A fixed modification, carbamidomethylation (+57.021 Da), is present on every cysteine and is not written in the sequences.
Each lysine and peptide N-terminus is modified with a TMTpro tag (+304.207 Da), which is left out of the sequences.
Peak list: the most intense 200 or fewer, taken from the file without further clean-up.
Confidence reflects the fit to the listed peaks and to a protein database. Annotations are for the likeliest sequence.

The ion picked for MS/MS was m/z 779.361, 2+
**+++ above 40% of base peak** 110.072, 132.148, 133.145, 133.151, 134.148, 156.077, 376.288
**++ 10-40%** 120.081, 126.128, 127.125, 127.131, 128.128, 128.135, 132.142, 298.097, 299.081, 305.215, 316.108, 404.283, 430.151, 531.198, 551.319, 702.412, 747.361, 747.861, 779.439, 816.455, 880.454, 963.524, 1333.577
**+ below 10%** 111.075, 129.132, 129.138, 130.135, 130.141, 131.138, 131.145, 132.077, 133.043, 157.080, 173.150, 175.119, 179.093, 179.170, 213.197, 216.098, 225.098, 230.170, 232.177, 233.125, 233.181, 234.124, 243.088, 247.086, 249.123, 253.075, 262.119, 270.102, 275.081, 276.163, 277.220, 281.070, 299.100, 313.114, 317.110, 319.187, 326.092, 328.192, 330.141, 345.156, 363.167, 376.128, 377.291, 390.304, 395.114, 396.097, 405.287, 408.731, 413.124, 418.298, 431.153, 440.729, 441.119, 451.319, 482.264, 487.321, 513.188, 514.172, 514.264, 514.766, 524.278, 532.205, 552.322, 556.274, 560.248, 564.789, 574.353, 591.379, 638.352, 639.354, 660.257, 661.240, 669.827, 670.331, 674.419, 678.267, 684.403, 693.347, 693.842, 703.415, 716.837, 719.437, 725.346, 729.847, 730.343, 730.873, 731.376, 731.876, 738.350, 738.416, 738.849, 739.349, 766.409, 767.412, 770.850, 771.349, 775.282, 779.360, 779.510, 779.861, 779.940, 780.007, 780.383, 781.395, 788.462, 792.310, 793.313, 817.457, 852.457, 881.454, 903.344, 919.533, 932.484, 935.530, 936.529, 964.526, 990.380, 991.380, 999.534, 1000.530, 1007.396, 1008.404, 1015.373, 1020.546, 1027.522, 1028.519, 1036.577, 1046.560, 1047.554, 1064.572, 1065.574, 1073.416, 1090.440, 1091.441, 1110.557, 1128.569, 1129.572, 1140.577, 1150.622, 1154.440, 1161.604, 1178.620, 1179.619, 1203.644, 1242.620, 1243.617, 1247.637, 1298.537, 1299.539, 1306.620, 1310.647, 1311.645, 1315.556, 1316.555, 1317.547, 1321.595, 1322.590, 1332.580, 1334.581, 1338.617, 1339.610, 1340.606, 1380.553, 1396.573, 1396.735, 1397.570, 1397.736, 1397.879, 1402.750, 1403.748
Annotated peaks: 110.072 is imm H; 111.075 is imm H isotope; 120.081 is imm F; 126.128 is tag reporter; 127.125 is tag reporter; 127.131 is tag reporter; 128.128 is tag reporter; 128.135 is tag reporter; 129.132 is tag reporter; 129.138 is tag reporter; 130.135 is tag reporter; 130.141 is tag reporter; 131.138 is tag reporter; 131.145 is tag reporter; 132.142 is tag reporter; 132.148 is tag reporter; 133.043 is imm C(cam); 133.145 is tag reporter; 133.151 is tag reporter; 134.148 is tag reporter; 156.077 is y1+; 157.080 is y1+ isotope; 216.098 is int(SQ); 234.124 is int(NF-CO); 247.086 is int(NC-CO); 249.123 is int(FT); 262.119 is int(NF); 275.081 is int(NC); 298.097 is y2-H2O+; 299.100 is y2-H2O+ isotope; 305.215 is tag ion; 316.108 is y2+; 317.110 is y2+ isotope; 330.141 is int(SQN); 345.156 is int(NFT-H2O); 363.167 is int(NFT); 376.128 is int(TNC); 376.288 is a1+; 377.291 is a1+ isotope; 404.283 is b1+; 405.287 is b1+ isotope; 413.124 is y3-NH3+; 430.151 is y3+; 431.153 is y3+ isotope; 487.321 is b2-CH4SO+; 513.188 is y4-H2O+; 514.172 is y4-NH3+; 531.198 is y4+; 532.205 is y4+ isotope; 551.319 is b2+; 552.322 is b2+ isotope; 574.353 is b3-CH4SO+; 638.352 is b3+; 639.354 is b3+ isotope; 660.257 is y5-H2O+; 661.240 is y5-NH3+; 678.267 is y5+; 702.412 is b4-CH4SO+; 703.415 is b4-CH4SO+ isotope; 738.416 is a4+; 747.361 is prec-CH4SO++; 747.861 is prec-CH4SO++ isotope; 766.409 is b4+; 767.412 is b4+ isotope; 770.850 is prec-NH3++; 771.349 is prec-NH3++ isotope; 775.282 is y6-NH3+; 779.360 is prec++; 779.861 is prec++ isotope; 792.310 is y6+; 793.313 is y6+ isotope; 816.455 is b5-CH4SO+; 817.457 is b5-CH4SO+ isotope; 852.457 is a5+; 880.454 is b5+; 881.454 is b5+ isotope; 903.344 is y7-NH3+; 963.524 is b6-CH4SO+; 964.526 is b6-CH4SO+ isotope; 990.380 is y8-NH3+; 991.380 is y8-NH3+ isotope; 1007.396 is y8+; 1008.404 is y8+ isotope; 1027.522 is b6+; 1028.519 is b6+ isotope; 1064.572 is b7-CH4SO+; 1065.574 is b7-CH4SO+ isotope; 1090.440 is y9-CH4SO+; 1091.441 is y9-CH4SO+ isotope; 1110.557 is b7-H2O+; 1128.569 is b7+; 1129.572 is b7+ isotope; 1154.440 is y9+; 1178.620 is b8-CH4SO+; 1179.619 is b8-CH4SO+ isotope; 1242.620 is b8+; 1243.617 is b8+ isotope
Possible peptides:
1. VM[Oxidation]SQNFTNCH 99%
Modifications: oxidation on M2
Monoisotopic mass: 1556.7036 Da
Explained intensity: 80%
Bonds covered: 9 of 9
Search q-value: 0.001
Protein match: Ras GTPase-activating protein-binding protein 1 (G3BP1, Q13283)
Taxon: Homo sapiens
Neutral mass: 1556.707 Da
Order not shown by the fragments: none

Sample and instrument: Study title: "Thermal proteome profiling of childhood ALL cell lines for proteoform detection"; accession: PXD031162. Sample species: Homo sapiens. The digesting enzyme was trypsin. Acquisition details: instrument Q Exactive HF, fragmentation HCD.